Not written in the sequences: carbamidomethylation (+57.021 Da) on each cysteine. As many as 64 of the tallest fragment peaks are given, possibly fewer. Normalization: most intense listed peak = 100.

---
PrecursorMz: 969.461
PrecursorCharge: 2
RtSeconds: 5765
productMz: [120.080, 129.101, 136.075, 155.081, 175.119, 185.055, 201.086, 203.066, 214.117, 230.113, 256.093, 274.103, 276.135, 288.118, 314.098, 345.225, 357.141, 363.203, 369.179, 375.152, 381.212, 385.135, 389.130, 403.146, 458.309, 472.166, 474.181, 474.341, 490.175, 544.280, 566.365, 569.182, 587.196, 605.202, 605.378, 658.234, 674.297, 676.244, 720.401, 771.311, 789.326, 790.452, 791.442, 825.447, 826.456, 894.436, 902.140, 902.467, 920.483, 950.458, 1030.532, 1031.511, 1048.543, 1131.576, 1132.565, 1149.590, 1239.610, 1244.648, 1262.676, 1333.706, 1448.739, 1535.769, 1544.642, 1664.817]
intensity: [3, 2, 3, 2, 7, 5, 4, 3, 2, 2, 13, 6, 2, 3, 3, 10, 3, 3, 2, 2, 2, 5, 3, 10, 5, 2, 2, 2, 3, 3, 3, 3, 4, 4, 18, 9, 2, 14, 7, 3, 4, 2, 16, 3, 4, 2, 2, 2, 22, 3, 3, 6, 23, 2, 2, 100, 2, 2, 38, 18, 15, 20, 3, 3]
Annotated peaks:
175.12	y1
345.23	y3
458.31	y4
605.38	y5
720.40	y6
791.44	y7
920.48	y8
1048.54	y9
1149.59	y10
1262.68	y11
1333.71	y12
1448.74	y13
1535.77	y14
1664.82	y15
203.07	b2
274.10	b3
403.15	b4
490.18	b5
605.20	b6
676.24	b7
789.33	b8
902.47	y8-H2O
1030.53	y9-H2O
1031.51	y9-NH3
1131.58	y10-H2O
1132.57	y10-NH3
185.06	b2-H2O
256.09	b3-H2O
385.14	b4-H2O
472.17	b5-H2O
587.20	b6-H2O
658.23	b7-H2O
771.31	b8-H2O
375.15	a4
201.09	AE internal
230.11	TQ internal
288.12	SAE internal
120.08	immonium F
Peptide call: DSAESDAITQEADFLGIR
Match probability: 99%
Modifications: none | Formula: C81H128N22O33 | Calculated monoisotopic mass: 1936.9014 Da | Matched intensity: 87% | Bonds covered: 15 of 17 | Protein match: Kelch repeat and K+ channel tetramerisation domain containing protein (TGME49_262150, S8F4L7) | Protein positions: 513-530 | Observed mass: 1936.907 Da | Order not fixed by the main ion series: D1-S2, G16-I17

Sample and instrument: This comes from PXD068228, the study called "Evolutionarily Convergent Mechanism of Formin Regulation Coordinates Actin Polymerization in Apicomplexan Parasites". Taxonomy: Toxoplasma gondii ME49. Proteins were subjected to digestion with trypsin. MS/MS acquired on Orbitrap Eclipse.